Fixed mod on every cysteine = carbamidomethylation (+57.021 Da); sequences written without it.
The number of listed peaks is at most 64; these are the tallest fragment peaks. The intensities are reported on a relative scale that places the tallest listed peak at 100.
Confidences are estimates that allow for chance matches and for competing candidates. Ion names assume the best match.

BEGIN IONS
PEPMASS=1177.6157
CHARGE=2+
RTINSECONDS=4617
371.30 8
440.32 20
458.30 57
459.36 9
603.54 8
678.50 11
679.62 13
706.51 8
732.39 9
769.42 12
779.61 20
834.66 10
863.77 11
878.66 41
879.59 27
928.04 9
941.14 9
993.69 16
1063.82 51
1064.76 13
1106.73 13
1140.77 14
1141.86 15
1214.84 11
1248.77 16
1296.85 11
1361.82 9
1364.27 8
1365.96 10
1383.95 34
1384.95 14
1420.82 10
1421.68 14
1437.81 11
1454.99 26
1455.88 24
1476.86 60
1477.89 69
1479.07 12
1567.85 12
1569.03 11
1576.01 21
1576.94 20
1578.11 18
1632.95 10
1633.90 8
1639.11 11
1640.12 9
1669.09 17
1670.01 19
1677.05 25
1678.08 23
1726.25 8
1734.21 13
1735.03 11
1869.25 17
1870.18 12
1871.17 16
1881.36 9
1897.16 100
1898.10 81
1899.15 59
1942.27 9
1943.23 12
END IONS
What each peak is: 458.30 = y4; 678.50 = y6; 779.61 = y7; 878.66 = y8; 993.69 = y9; 1140.77 = y10; 1296.85 = y11; 1383.95 = y12; 1454.99 = y13; 1639.11 = y15; 863.77 = y16 2+; 1942.27 = y18; 1063.82 = y20 2+; 1214.84 = b12; 1361.82 = b13; 1476.86 = b14; 1576.01 = b15; 1677.05 = b16; 1897.16 = b18; 603.54 = y5-H2O; 1365.96 = y12-H2O; 459.36 = y4 13C; 879.59 = y8 13C; 1384.95 = y12 13C; 1455.88 = y13 13C; 1477.89 = b14 13C; 1576.94 = b15 13C; 1640.12 = y15 13C; 1678.08 = b16 13C; 1898.10 = b18 13C; 1943.23 = y18 13C
Ranking:
- IDAISESALASRFDVTGYPTIK (99%)
Modified residues: none
Formula: C105H168N26O35
Monoisotopic mass: 2353.2165 Da
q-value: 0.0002
Species: Ovis aries
Measured neutral mass: 2353.217 Da

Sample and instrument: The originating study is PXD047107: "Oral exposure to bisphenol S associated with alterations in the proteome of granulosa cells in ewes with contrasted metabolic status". Sample source (organism): Ovis aries. The sample: strain: Ile-de-France; material: granulosa cells from preovulatory follicles; fraction: gel band 1. Proteolysis: trypsin. MS instrument: LTQ Orbitrap Velos. Fragments were measured at unit resolution, so match them within 0.5 m/z.